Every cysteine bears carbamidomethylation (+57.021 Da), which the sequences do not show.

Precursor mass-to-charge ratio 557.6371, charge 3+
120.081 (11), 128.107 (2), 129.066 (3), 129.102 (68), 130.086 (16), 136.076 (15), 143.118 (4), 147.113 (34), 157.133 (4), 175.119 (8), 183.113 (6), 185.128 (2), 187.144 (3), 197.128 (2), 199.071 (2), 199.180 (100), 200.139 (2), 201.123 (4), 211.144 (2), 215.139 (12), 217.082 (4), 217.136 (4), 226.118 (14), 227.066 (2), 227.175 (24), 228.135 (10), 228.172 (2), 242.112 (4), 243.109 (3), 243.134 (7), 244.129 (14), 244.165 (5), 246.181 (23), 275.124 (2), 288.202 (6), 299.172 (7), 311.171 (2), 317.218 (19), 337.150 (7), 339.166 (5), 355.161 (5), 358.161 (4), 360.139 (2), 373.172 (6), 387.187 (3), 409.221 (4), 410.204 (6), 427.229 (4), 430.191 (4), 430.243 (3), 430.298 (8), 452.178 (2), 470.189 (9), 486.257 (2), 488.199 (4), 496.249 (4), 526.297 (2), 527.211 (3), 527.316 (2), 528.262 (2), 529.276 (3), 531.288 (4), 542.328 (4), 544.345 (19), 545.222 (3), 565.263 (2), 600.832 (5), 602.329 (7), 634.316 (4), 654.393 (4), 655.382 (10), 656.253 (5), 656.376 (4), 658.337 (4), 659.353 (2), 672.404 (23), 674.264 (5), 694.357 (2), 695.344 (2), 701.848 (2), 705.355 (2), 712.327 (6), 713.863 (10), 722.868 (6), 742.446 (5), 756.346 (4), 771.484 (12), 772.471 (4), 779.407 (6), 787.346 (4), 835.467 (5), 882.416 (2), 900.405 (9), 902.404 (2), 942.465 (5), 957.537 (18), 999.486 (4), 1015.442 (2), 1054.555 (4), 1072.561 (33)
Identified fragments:
- y1+ +K, 147.11
- y2+ +V, 246.18
- y3+ +A, 317.22
- y4+ +L, 430.30
- y5+ +N, 544.35
- y6+ +Q, 672.40
- y9+ +GEV, 957.54
- y11++ +RS, 600.83
- y13++ +ED, 722.87
- y14++ +L, 779.41
- b2+ +LL, 227.18
- y1-H2O+, 129.10
- y1-NH3+, 130.09
- y2-H2O+, 228.17
- y5-NH3+, 527.32
- y6-NH3+, 655.38
- y13-H2O++, 713.86
- a2+, 199.18
- int. LA-CO, 157.13
- int. LA, 185.13
- int. VQ-CO, 200.14
- int. LE-CO, 215.14
- int. VQ, 228.14
- int. QN, 243.11
- int. LE, 243.13
- int. NLA, 299.17
- int. LED, 358.16
- int. SGEV, 373.17
- int. QNLA, 427.23
Proposed sequence: LLEDRSGEVQNLAVK - 0.90
Chemical formula: C71H123N21O25
Calculated monoisotopic mass: 1669.8999 Da
Bond coverage: 10 of 14
Organism: Mus musculus
Order not fixed by the main ion series: E3-D4, R5-S6, G7-V9

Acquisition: Taxon: Mus musculus. The sample: material: whole brain lysate immunoprecipitate; treatment: anti-Gαo IP, GDP; dose: 100 µM nucleotide; extract: gel plug in-gel tryptic digest. The protease here was trypsin. Recorded on Q Exactive Plus.